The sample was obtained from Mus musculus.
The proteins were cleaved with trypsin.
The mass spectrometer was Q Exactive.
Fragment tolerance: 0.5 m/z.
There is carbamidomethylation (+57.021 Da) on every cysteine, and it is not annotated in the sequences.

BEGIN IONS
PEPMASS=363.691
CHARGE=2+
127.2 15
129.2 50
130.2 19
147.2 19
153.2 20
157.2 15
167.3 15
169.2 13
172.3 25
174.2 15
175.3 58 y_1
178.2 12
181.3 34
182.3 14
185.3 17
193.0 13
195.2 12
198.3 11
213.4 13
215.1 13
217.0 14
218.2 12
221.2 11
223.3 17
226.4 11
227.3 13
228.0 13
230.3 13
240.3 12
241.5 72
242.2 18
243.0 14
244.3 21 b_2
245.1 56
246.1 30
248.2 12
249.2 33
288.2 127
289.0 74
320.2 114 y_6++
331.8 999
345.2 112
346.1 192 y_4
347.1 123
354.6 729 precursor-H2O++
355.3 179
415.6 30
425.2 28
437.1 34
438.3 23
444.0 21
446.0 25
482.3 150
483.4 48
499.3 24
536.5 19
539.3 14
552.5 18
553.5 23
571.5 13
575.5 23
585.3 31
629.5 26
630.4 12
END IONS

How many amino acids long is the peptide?
Residues: 7.

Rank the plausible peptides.
SRHGGGR
P(correct): 98%

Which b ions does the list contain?
b2.